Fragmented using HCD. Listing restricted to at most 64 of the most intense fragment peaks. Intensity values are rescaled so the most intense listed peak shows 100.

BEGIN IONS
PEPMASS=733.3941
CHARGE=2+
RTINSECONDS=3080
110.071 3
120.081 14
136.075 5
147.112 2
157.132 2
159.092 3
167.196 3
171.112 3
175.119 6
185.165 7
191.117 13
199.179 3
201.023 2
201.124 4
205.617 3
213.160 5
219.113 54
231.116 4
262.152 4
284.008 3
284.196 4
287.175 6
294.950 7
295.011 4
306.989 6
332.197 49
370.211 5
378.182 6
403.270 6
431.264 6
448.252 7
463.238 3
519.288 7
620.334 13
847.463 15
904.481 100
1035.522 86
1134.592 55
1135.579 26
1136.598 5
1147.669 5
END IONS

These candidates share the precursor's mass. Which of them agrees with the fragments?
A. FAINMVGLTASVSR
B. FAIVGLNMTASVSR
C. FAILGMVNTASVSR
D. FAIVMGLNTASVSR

The answer is FAIVMGLNTASVSR, option D.

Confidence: firm
Annotation:
904.481	y9+
1035.522	y10+
1134.592	y11+
219.113	b2+
332.197	b3+
847.463	y8+
120.081	imm. F
191.117	a2+
620.334	y6+
185.165	int. IV-CO
519.288	y5+
448.252	y4+
175.119	y1+
403.270	a4+
431.264	b4+
213.160	int. IV
284.196	int. AIV
231.116	int. VM
262.152	y2+
171.112	int. GL